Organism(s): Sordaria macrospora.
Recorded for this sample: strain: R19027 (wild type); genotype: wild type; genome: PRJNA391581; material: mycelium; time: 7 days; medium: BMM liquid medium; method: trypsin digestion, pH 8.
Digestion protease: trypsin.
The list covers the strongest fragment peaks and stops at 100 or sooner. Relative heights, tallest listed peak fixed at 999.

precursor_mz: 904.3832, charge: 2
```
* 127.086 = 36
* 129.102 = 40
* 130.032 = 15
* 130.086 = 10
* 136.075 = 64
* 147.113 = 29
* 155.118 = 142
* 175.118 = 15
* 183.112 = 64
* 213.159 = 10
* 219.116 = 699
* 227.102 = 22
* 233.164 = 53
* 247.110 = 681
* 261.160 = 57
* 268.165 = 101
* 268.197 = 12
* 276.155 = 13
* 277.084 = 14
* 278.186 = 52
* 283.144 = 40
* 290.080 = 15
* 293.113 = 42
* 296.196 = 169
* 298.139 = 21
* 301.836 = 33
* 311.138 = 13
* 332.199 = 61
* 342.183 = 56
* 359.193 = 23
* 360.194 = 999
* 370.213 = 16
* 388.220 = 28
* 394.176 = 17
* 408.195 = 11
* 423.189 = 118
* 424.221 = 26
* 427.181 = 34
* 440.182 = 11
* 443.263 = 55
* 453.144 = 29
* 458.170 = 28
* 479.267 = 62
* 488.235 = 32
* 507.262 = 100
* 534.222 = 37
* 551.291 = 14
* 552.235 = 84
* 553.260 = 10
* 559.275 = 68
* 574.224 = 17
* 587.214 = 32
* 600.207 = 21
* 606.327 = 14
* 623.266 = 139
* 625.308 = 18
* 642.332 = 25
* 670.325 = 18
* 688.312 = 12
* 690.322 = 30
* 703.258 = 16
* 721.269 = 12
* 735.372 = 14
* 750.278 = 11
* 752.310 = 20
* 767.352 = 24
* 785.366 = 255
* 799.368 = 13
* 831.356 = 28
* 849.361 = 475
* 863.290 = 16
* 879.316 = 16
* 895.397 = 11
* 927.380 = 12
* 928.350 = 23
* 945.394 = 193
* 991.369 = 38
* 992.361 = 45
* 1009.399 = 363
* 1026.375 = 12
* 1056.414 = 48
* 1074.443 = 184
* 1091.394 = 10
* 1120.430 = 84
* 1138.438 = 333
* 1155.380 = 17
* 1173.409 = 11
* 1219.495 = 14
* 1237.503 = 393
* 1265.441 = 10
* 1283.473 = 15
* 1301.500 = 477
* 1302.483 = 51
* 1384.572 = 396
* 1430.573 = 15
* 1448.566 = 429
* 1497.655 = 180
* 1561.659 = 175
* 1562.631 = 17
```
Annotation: 129.102 [y1-H2O] | 130.086 [y1-NH3] | 136.075 [immonium Y] | 147.113 [y1] | 183.112 [b2-CH4SO] | 213.159 [int(VL)] | 219.116 [a2] | 227.102 [int(PE)] | 233.164 [int(LF-CO)] | 247.110 [b2] | 261.160 [int(LF)] | 276.155 [y2] | 277.084 [int(EM[+15.9949])] | 283.144 [int(FY-CO)] | 290.080 [int(EC[+57.0215])] | 293.113 [int(YE)] | 296.196 [b3-CH4SO] | 298.139 [int(PEA)] | 311.138 [int(FY)] | 332.199 [a3] | 342.183 [b3-H2O] | 359.193 [y3-CH4SO] | 360.194 [b3] | 423.189 [y3] | 424.221 [int(LFY)] | 427.181 [int(PEAE)] | 440.182 [int(FYE)] | 443.263 [b4-CH4SO] | 453.144 [int(YEC[+57.0215])] | 458.170 [int(C[+57.0215]PEA)] | 479.267 [a4] | 488.235 [y4-CH4SO] | 507.262 [b4] | 534.222 [y4-H2O] | 552.235 [y4] | 559.275 [y5-CH4SO] | 600.207 [int(FYEC[+57.0215])] | 606.327 [b5-CH4SO] | 623.266 [y5] | 642.332 [a5] | 670.325 [b5] | 688.312 [y6-CH4SO] | 703.258 [int(PEAEM[+15.9949]E)] | 735.372 [b6-CH4SO] | 752.310 [y6] | 785.366 [y7-CH4SO] | 799.368 [b6] | 831.356 [y7-H2O] | 849.361 [y7] | 895.397 [b7-CH4SO] | 945.394 [y8-CH4SO] | 992.361 [y8-NH3] | 1009.399 [y8] | 1074.443 [y9-CH4SO] | 1120.430 [y9-H2O] | 1138.438 [y9] | 1237.503 [y10-CH4SO] | 1301.500 [y10] | 1384.572 [y11-CH4SO] | 1448.566 [y11] | 1497.655 [y12-CH4SO] | 1561.659 [y12]
First choice: M[+15.9949]VLFYEC[+57.0215]PEAEM[+15.9949]EK - confident, 99%
Elemental formula: C78H118N16O27S3
Theoretical neutral mass: 1806.7514 Da
Mass error: +0.2 ppm
Share of listed intensity explained: 89%
Cleavages seen: 12 of 13
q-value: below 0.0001
Organism: Sordaria macrospora